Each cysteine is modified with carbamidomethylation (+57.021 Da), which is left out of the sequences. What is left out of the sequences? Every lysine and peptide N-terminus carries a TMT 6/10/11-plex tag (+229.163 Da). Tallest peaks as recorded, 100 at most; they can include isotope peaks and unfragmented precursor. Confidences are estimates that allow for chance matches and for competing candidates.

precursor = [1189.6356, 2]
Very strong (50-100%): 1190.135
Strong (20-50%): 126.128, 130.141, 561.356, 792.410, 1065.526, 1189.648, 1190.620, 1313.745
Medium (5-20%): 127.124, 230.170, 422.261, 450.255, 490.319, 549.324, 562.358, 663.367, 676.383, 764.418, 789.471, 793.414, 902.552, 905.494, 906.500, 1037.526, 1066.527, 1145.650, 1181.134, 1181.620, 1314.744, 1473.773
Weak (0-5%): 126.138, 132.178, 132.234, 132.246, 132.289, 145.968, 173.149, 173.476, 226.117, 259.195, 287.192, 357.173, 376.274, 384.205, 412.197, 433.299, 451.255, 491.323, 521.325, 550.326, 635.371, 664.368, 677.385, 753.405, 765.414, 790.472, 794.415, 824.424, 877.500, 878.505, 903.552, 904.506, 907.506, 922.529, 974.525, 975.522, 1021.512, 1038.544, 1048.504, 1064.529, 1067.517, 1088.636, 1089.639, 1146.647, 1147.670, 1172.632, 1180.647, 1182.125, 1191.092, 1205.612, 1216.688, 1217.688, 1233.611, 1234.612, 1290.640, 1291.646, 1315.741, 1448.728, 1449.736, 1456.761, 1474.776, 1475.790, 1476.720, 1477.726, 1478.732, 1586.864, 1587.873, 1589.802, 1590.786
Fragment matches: 376.27 y1, 433.30 y2, 490.32 y3, 561.36 y4, 676.38 y5, 789.47 y6, 902.55 y7, 1088.64 y8, 1145.65 y9, 1216.69 y10, 1313.75 y11, 1473.77 y12, 1586.86 y13, 287.19 b1, 450.26 b2, 549.32 b3, 663.37 b4, 792.41 b5, 905.49 b6, 1065.53 b7, 1233.61 b9, 1290.64 b10, 1476.72 b11, 1589.80 b12, 1456.76 y12-17, 1037.53 y17-18^2+, 1048.50 b7-17, 259.20 a1, 422.26 a2, 521.33 a3, 635.37 a4, 764.42 a5, 877.50 a6, 1448.73 a11, 226.12 internal PAG, 412.20 internal PAGW, 230.17 cleaved tag, 126.13 reporter, 127.12 reporter, 130.14 reporter, 451.26 b2 13C, 491.32 y3 13C, 550.33 b3 13C, 562.36 y4 13C, 664.37 b4 13C, 677.39 y5 13C, 765.41 a5 13C, 790.47 y6 13C, 793.41 b5 13C, 794.42 b5 13C2, 878.51 a6 13C, 903.55 y7 13C, 906.50 b6 13C, 907.51 b6 13C2, 1066.53 b7 13C, 1089.64 y8 13C, 1146.65 y9 13C, 1217.69 y10 13C, 1234.61 b9 13C, 1291.65 b10 13C, 1314.74 y11 13C, 1315.74 y11 13C2, 1449.74 a11 13C, 1474.78 y12 13C, 1475.79 y12 13C2, 1477.73 b11 13C, 1478.73 b11 13C2, 1587.87 y13 13C
Hits:
- GYVNELCPAGWLLDAGGK, probability 0.99
Chemical formula: C102[13C]8H170N24[15N]2O30S
Calculated monoisotopic mass: 2377.2506 Da
Cleavages seen: 17 of 17
Species: Chlamydomonas reinhardtii

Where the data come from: The sample comes from Chlamydomonas reinhardtii. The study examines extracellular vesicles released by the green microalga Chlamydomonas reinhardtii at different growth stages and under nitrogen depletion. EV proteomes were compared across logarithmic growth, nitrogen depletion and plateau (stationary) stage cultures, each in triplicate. Sample details: material: extracellular vesicles from culture medium. The protease here was trypsin. Fragmentation: HCD; instrument: Orbitrap Fusion.